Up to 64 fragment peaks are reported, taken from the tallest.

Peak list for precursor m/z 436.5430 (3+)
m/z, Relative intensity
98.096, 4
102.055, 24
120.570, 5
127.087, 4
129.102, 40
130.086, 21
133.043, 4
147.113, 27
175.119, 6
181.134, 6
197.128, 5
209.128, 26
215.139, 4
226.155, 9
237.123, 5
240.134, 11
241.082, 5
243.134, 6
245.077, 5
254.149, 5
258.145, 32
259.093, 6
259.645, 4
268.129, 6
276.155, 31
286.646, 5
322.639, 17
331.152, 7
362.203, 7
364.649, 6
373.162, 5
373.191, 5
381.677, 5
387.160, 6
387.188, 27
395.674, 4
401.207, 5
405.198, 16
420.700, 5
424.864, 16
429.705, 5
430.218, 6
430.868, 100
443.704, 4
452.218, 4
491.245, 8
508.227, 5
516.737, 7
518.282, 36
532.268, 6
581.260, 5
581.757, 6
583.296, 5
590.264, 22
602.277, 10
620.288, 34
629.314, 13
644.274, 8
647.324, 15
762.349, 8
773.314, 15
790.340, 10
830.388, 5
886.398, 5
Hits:
1. KKEC[Carbamidomethyl]DELEEK (prob. 0.99)
Modifications: carbamidomethylation on C4
Formula: C53H90N14O22S
Calculated mass: 1306.6075 Da
Error: -0.2 ppm
Matched intensity: 72%
Cleavages seen: 8 of 9
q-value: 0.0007
Protein: Mitotic chromosome and X-chromosome-associated protein mix-1 (mix-1, Q09591)
Position in protein: 859-868
Observed mass: 1306.607 Da
Residues the ladder does not order: E3-C4
Interpreted peaks: 102.06 -> Imm-E | 129.10 -> b2^2+ | 130.09 -> y1-NH3 | 133.04 -> Imm-C(cam) | 147.11 -> y1 | 215.14 -> int(EL-CO) | 241.08 -> int(EE-H2O) | 243.13 -> int(EL) | 245.08 -> int(DE) | 258.15 -> y2-H2O | 259.09 -> int(EE) | 259.65 -> y4^2+ | 276.16 -> y2 | 322.64 -> b5-NH3^2+ | 331.15 -> b5^2+ | 373.16 -> y6-NH3^2+ | 381.68 -> y6^2+ | 387.16 -> b6-NH3^2+ | 387.19 -> y3-H2O | 395.67 -> b6^2+ | 405.20 -> y3 | 430.87 -> precursor-NH3^3+ | 443.70 -> b7-NH3^2+ | 452.22 -> b7^2+ | 508.23 -> b8-NH3^2+ | 516.74 -> b8^2+ | 518.28 -> y4 | 581.26 -> b9^2+ | 581.76 -> b9^2+ isotope | 590.26 -> y9^2+ | 629.31 -> y5-H2O | 644.27 -> b5-NH3 | 647.32 -> y5 | 762.35 -> y6 | 773.31 -> b6-NH3 | 790.34 -> b6 | 886.40 -> b7-NH3

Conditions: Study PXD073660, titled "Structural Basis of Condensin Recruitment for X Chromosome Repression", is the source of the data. Taxon: Caenorhabditis elegans. Sample details: treatment: BS3 cross-linking; dose: 0.5 mM BS3; extract: in-gel trypsin digest of cross-linked bands. The digesting enzyme was trypsin. Measured on Orbitrap Ascend.